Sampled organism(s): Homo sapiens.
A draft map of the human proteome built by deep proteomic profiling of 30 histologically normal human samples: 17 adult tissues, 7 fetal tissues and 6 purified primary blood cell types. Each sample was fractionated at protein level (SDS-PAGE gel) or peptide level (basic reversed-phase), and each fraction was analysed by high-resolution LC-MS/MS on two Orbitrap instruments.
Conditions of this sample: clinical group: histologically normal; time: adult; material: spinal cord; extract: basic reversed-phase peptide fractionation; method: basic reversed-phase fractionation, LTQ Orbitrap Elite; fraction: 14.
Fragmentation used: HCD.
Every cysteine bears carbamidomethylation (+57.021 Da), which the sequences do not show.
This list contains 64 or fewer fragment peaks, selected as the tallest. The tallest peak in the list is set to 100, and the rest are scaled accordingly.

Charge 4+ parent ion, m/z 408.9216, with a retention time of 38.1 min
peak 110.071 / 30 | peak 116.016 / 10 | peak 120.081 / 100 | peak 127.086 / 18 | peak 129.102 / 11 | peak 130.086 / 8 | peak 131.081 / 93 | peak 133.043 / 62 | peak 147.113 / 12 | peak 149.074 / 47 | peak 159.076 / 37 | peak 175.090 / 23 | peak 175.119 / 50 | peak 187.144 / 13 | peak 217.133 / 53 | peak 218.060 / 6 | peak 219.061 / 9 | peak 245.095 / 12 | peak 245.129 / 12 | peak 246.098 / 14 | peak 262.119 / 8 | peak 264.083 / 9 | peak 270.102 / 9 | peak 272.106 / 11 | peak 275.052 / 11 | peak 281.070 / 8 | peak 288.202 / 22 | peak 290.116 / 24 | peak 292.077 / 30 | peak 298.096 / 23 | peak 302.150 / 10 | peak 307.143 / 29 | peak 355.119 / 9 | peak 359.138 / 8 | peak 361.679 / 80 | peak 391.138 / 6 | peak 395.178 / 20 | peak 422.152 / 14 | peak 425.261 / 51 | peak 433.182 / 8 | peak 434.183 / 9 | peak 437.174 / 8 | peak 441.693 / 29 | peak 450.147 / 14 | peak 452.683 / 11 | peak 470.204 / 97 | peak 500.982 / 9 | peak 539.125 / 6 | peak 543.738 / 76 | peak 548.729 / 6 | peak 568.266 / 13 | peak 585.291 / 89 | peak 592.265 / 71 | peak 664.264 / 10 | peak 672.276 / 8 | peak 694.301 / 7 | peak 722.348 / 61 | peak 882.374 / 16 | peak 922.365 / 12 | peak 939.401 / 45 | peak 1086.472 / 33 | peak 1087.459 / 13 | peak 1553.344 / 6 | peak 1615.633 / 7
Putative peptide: SAMCPFGCHCHLR
Probability: 99%
Theoretical neutral mass: 1631.6578 Da
Mass error: -0.3 ppm
Explained intensity: 79%
Bond coverage: 11 of 12
Source protein: Biglycan (BGN, P21810)
Position in protein: 60-72
Neutral mass: 1631.657 Da
Identified fragments:
mz,ion
175.119,y1
288.202,y2
425.261,y3
585.291,y4
722.348,y5
361.679,y5 2+
882.374,y6
441.693,y6 2+
939.401,y7
470.204,y7 2+
1086.472,y8
543.738,y8 2+
592.265,y9 2+
395.178,y9 3+
672.276,y10 2+
159.076,b2
290.116,b3
450.147,b4
568.266,y4-NH3
433.182,y6-NH3 2+
272.106,b3-H2O
131.081,a2
262.119,a3
422.152,a4
217.133,internal PF-CO
218.060,internal GC
245.129,internal PF
264.083,internal MC-CO
270.102,internal CH-CO
292.077,internal MC
298.096,internal CH
302.150,internal PFG
355.119,internal GCH
110.071,H immonium
120.081,F immonium
133.043,C(cam) immonium